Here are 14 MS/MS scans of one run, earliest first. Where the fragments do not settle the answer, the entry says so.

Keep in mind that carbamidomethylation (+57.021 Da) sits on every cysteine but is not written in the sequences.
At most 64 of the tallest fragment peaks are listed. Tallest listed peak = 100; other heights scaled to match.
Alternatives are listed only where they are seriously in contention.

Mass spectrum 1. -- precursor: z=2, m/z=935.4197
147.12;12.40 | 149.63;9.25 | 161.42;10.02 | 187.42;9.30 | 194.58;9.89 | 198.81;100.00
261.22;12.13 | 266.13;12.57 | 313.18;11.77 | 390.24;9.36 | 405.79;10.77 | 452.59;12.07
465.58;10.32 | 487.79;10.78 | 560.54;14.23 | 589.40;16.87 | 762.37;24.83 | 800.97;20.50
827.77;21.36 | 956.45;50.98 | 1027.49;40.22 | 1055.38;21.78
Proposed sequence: TTAESDTHAGHSTGVEGGR
Confidence: 0.60
Measured neutral mass: 1868.825 Da
Ion assignments:
int(HAG)	266.13
y8	762.37
y10	956.45
y11	1027.49

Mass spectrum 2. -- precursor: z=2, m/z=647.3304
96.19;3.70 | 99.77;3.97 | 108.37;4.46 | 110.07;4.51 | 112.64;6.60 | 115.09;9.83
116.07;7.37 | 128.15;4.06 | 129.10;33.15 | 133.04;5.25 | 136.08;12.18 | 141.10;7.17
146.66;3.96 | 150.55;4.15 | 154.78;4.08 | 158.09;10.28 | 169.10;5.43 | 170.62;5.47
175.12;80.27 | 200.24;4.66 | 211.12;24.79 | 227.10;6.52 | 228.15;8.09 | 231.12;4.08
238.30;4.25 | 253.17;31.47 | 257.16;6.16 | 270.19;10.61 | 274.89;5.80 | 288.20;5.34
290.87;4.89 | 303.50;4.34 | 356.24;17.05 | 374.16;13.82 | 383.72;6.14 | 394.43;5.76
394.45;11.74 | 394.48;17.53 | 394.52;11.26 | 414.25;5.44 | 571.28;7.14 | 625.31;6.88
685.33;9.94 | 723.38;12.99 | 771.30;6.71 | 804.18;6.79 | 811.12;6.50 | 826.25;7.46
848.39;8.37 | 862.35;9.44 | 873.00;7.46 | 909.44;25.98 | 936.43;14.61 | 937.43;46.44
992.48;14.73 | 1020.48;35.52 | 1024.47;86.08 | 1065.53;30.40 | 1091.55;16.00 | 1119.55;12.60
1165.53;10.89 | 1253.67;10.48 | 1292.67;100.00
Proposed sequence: IRDGENYTAVR
Confidence: 0.99
PTMs: none | Mass error: -0.8 ppm | Measured neutral mass: 1292.646 Da | Order taken from the database: I1-R2, G4-E5, T8-A9
Ion assignments:
Imm-Y	136.08
y1-17	158.09
y1	175.12
b2-17	253.17
y2-17	257.16
b2	270.19
b5	571.28
b6	685.33
y6	723.38
b7	848.39
y8	909.44
a9	992.48
b9	1020.48
y9	1024.47
a10	1091.55
b10	1119.55

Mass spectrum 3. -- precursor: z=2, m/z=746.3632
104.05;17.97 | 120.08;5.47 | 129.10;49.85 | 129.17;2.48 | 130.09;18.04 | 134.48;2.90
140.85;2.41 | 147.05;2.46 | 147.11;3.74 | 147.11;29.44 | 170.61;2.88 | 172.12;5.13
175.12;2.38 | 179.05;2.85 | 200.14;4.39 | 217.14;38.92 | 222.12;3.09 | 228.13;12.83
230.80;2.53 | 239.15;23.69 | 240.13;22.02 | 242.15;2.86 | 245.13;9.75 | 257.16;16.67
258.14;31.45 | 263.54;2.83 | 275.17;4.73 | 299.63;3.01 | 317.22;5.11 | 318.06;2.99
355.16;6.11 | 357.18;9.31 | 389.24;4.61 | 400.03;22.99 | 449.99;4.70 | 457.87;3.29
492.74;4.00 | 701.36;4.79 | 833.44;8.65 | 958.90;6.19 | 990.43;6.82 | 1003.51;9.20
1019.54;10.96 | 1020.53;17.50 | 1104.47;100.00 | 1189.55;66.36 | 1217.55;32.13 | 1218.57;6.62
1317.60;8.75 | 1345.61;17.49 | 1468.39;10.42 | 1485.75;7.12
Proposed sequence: MLEDDRETNIQK
Confidence: 0.98
PTMs: none | Mass error: +5.6 ppm | Measured neutral mass: 1490.712 Da | Order taken from the database: M1-L2, E3-D4, D5-N9
Ion assignments:
Imm-M	104.05
y1-18	129.10
y1-17	130.09
y1	147.11
int(NI-28)	200.14
a2	217.14
int(NI)	228.13
int(IQ)	242.15
b2	245.13
y2-18	257.16
y2-17	258.14
y2	275.17
y8	1003.51
b9	1104.47
a10	1189.55
b10	1217.55
b11	1345.61

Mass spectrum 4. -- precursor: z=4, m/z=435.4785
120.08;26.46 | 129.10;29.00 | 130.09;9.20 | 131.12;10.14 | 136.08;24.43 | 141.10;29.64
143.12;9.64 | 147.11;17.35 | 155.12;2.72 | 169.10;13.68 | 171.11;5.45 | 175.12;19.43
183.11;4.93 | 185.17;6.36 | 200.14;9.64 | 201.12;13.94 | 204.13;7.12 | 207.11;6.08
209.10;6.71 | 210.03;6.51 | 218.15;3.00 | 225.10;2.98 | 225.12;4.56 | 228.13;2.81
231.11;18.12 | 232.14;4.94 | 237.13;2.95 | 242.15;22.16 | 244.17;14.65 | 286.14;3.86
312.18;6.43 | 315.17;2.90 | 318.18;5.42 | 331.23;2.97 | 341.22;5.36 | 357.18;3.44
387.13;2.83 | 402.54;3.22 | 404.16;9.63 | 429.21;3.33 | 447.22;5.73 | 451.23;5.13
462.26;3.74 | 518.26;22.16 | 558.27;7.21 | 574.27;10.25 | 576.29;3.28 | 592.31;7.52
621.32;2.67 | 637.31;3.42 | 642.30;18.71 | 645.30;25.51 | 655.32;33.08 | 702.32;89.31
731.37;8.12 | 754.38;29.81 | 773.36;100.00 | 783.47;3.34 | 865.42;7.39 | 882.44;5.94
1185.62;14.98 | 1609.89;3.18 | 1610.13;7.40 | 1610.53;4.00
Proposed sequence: CKDLGAVLQVHAENGK
Confidence: 0.99
PTMs: only the fixed ones | Mass error: +1.0 ppm | Measured neutral mass: 1737.885 Da | Order taken from the database: C1-D3, L4-G5, V7-L8
Ion assignments:
y1-18	129.10
y1-17	130.09
y1	147.11
y2	204.13
int(GAV)	228.13
int(LGA)	242.15
int(DLG)	286.14
y3	318.18
int(VLQ)	341.22
int(DLGA)	357.18
b3-17	387.13
b3	404.16
y4-18	429.21
y4	447.22
y5	518.26
b5	574.27
y6-18	637.31
b6	645.30
y6	655.32
y7	754.38
y8-17	865.42
y8	882.44

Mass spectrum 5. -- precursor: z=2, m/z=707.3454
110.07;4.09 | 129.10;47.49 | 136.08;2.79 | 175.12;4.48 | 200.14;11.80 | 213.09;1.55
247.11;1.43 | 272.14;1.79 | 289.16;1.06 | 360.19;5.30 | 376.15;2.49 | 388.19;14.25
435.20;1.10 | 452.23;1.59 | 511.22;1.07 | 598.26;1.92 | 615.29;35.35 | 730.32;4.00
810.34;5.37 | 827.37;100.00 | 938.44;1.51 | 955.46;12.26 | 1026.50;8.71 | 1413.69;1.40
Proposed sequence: [Gln->pyro-Glu]-QYLAKPDYYNR
Confidence: 0.99
PTMs: cyclisation to pyroglutamate on the N-terminus | Mass error: +2.7 ppm | Measured neutral mass: 1412.676 Da | Order taken from the database: Q1-L3
Ion assignments:
Imm-Y	136.08
y1	175.12
int(AK)	200.14
int(PD)	213.09
a2	247.11
y2-17	272.14
y2	289.16
a3	360.19
int(PDY)	376.15
b3	388.19
y3-17	435.20
y3	452.23
y4-17	598.26
y4	615.29
y5	730.32
y6-17	810.34
y6	827.37
y7-17	938.44
y7	955.46
y8	1026.50
p	1413.69

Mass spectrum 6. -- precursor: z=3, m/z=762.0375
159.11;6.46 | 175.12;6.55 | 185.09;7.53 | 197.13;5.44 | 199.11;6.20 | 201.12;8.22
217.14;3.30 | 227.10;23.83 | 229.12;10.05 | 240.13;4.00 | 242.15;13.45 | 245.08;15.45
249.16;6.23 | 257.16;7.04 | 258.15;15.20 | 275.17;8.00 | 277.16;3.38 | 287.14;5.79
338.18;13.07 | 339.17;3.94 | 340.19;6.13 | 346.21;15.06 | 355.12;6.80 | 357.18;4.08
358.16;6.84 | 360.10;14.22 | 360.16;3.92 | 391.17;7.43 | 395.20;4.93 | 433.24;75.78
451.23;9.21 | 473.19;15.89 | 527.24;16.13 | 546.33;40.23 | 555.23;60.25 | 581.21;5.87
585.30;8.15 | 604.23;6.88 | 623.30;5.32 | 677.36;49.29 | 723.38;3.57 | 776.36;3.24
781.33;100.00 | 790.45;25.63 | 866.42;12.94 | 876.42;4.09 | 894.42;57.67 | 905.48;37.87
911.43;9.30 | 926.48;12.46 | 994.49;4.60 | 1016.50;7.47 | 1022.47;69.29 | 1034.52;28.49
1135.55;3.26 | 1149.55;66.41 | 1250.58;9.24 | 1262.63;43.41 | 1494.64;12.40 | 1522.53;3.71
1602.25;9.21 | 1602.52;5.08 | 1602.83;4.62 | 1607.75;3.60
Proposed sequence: SLHGCPELQLDEDLMISAQK
Confidence: 0.99
PTMs: only the fixed ones | Mass error: +1.4 ppm | Measured neutral mass: 2283.091 Da | Order taken from the database: S1-L2, P6-E7, Q19-K20
Ion assignments:
int(PE-28)	199.11
b2	201.12
int(PE)	227.10
int(LD)	229.12
int(LQ)	242.15
int(DE)	245.08
y2-18	257.16
y2-17	258.15
y2	275.17
int(SAQ)	287.14
b3	338.18
int(PEL)	340.19
y3	346.21
int(HGC)	355.12
int(QLD)	357.18
int(LDE)	358.16
int(DED)	360.10
int(DLM)	360.16
b7^2	391.17
b4	395.20
y4	433.24
int(LDED)	473.19
a5	527.24
y5	546.33
b5	555.23
y11-17^2	623.30
y6	677.36
b7	781.33
y7	790.45
a8	866.42
b8	894.42
y8	905.48
y9-18	1016.50
b9	1022.47
y9	1034.52
b10	1135.55
y10	1149.55
b11	1250.58
y11	1262.63
b13	1494.64
b14	1607.75

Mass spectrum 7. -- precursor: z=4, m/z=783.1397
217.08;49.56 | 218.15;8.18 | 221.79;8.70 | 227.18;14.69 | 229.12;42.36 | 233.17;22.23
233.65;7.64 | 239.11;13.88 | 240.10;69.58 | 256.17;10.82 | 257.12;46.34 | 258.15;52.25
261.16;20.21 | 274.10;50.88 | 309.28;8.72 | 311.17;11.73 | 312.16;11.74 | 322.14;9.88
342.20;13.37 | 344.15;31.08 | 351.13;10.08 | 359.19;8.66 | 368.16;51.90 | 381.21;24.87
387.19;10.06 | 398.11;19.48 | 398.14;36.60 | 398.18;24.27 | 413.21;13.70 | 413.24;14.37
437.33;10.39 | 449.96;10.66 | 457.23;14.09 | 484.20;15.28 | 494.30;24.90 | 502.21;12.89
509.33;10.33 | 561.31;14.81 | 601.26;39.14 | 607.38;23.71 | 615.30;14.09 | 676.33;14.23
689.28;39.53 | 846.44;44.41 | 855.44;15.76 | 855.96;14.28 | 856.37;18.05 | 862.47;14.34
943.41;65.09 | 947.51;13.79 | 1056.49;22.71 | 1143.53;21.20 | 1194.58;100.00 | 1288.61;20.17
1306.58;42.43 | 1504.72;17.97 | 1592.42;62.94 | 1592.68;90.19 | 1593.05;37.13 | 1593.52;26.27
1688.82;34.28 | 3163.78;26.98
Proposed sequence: SEQQQISADLDLIANSKDADQHDILYAK
Confidence: 0.90
PTMs: none | Mass error: +1.1 ppm | Measured neutral mass: 3128.530 Da | Order taken from the database: S1-E2, I6-I13, A14-K17, D18-D23, A27-K28
Ion assignments:
b2	217.08
y2	218.15
y3	381.21
y4	494.30
b5	601.26
y5	607.38
y11	1288.61
y15	1688.82

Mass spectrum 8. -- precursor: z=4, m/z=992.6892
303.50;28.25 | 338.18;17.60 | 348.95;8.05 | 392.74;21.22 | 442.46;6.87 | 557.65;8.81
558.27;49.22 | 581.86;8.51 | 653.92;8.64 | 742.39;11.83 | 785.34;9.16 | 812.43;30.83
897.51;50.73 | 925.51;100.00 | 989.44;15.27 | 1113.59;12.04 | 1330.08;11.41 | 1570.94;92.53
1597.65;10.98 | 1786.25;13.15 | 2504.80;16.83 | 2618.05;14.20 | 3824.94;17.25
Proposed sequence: AIRDEIGGIPNIEECICPNGYSGSSCESCAIGYYR
Confidence: 0.60
Measured neutral mass: 3966.728 Da
Ion assignments:
y2	338.18
y4	558.27
y6	742.39
b8	812.43
a9	897.51
b9	925.51
y8	989.44

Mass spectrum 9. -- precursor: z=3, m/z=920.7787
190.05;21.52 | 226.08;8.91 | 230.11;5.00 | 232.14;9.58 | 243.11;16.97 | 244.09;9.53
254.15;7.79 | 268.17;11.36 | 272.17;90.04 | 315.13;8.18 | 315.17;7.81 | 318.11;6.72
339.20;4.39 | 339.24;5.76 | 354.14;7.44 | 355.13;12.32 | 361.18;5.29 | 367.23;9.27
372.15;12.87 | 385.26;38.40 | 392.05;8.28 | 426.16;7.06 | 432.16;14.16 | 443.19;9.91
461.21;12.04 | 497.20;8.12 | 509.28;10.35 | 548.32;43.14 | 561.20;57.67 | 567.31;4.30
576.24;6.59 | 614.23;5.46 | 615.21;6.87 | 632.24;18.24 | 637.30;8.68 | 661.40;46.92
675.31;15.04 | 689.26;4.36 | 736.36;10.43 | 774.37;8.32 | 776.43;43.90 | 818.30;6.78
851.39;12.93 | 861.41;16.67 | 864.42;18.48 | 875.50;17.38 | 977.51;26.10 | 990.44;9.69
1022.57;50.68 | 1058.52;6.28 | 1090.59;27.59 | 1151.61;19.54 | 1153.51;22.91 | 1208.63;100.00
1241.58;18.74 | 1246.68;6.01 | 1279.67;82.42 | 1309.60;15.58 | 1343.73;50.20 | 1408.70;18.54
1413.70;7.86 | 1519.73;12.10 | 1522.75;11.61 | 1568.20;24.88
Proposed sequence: LDPLQTCGENLPIGVYESVVDNDGR
Confidence: 0.90
PTMs: only the fixed ones | Mass error: +2.6 ppm | Measured neutral mass: 2759.314 Da | Order taken from the database: L1-Q5, T6-L11, P12-I13, G14-V15, N22-D23, G24-R25
Ion assignments:
y2	232.14
y4	461.21
b5	567.31
y5	576.24
y6	675.31
y7	774.37
y8	861.41
y9	990.44
y10	1153.51
b11	1241.58
y12	1309.60
y14	1519.73

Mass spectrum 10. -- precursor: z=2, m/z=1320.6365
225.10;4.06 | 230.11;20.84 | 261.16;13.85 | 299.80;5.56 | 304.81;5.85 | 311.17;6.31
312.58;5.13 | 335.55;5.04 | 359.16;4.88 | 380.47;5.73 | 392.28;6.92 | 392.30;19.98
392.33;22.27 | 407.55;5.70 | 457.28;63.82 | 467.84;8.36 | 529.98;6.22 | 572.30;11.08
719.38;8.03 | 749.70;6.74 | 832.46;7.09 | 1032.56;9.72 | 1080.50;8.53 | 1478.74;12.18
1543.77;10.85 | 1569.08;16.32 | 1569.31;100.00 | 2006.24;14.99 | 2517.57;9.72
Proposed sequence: TQEAQSGPLWYAM[Oxidation]ESLIFDPVNK
Confidence: 0.90
PTMs: oxidation on M13 | Mass error: +0.3 ppm | Measured neutral mass: 2639.258 Da | Order taken from the database: T1-Q2, A4-L16, P20-V21, N22-K23
Ion assignments:
b2	230.11
y2	261.16
int(PVN)	311.17
b3	359.16
y4	457.28
y5	572.30
y6	719.38
y7	832.46

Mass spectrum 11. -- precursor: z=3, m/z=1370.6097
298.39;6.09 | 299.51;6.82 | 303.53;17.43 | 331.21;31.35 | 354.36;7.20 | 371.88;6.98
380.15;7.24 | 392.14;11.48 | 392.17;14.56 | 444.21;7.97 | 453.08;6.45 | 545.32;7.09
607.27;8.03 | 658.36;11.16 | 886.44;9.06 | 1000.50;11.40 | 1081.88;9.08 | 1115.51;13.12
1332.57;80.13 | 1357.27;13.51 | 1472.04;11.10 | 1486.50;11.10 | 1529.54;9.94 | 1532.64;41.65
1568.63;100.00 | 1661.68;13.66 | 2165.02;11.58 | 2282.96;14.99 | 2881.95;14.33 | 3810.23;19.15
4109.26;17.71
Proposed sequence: NLTDYLVDEGGSEEEALIAETQAEAEGCDNNNNNVVGR
Confidence: 0.90
PTMs: only the fixed ones | Mass error: +0.8 ppm | Measured neutral mass: 4108.807 Da | Order taken from the database: N1-D4, L6-A23, A25-E26, G27-C28, N33-V35, V36-R38
Ion assignments:
y3	331.21
int(TDY)	380.15
b4	444.21
b5	607.27
y6	658.36
y8	886.44
y9	1000.50
y10	1115.51
y12	1332.57
y14	1532.64
y15	1661.68

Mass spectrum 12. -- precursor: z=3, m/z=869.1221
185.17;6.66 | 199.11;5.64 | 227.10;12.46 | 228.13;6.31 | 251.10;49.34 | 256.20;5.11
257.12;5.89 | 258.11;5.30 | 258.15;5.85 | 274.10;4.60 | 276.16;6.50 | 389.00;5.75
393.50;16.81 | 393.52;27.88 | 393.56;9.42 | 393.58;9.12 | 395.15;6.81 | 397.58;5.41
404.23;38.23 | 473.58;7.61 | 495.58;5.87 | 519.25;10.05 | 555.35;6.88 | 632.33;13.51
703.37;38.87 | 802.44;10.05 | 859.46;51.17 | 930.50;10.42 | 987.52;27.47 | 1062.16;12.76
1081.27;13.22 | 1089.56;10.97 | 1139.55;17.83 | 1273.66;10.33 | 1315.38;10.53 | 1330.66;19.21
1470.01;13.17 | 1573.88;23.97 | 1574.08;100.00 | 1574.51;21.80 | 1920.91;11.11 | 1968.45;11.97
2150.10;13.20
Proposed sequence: MASGELFDVLVIGGGATGAGVALDAASR
Confidence: 0.90
PTMs: none | Mass error: +8.7 ppm | Measured neutral mass: 2604.344 Da | Order taken from the database: M1-I12, G14-T17, A25-R28
Ion assignments:
int(IGG)	228.13
int(DAA)	258.11
int(SGE)	274.10
y4	404.23
y5	519.25
y6	632.33
y7	703.37
y8	802.44
y9	859.46
y10	930.50
y11	987.52
y15	1273.66
y16	1330.66

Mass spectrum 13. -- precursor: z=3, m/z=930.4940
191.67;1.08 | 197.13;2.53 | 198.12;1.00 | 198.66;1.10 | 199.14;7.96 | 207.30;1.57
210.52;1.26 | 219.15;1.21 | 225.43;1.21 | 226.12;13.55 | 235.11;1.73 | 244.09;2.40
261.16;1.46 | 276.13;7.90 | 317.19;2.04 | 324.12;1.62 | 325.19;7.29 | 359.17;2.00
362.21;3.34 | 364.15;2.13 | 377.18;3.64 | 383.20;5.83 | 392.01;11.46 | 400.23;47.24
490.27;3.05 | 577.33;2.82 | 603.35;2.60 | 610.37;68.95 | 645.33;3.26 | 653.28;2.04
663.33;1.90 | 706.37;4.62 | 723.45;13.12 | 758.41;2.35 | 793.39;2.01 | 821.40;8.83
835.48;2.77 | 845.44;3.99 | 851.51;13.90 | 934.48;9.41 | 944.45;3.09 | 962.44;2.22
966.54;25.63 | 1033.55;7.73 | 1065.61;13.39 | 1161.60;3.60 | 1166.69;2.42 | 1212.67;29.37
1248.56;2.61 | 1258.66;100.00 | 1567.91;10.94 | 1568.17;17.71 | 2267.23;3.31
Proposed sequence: VVYAETLSELEETLFVDQLPIPQR
Confidence: 0.90
PTMs: none | Mass error: +2.4 ppm | Measured neutral mass: 2788.460 Da | Order taken from the database: A4-L14, P20-I21, P22-R24
Ion assignments:
int(PQ-28)	198.12
b2	199.14
int(PQ)	226.12
int(YA)	235.11
int(DQ)	244.09
int(LF)	261.16
b3	362.21
int(YAE)	364.15
y3-17	383.20
y3	400.23
y5	610.37
b6-18	645.33
y6	723.45
b7-18	758.41
b8-18	845.44
y7	851.51
y8	966.54
y9	1065.61
y10	1212.67

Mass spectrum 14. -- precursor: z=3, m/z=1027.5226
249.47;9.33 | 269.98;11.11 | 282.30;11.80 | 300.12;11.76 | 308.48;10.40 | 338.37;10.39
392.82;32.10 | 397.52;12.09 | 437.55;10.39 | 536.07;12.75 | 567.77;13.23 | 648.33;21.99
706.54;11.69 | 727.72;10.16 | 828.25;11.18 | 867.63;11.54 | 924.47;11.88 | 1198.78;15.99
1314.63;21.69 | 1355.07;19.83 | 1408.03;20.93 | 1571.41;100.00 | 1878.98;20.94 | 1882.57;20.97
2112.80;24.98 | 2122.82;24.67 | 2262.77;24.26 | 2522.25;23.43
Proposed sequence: LIGPQELIEELTDTTLSSSELYGSSLER
Confidence: 0.60
Measured neutral mass: 3079.546 Da
Ion assignments:
y6	648.33
y8	924.47
y12	1314.63

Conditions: Sample origin: Schistosoma mansoni. Sample details: material: esophageal fragment; time: adult, 45 days after mouse infection. Digested with trypsin.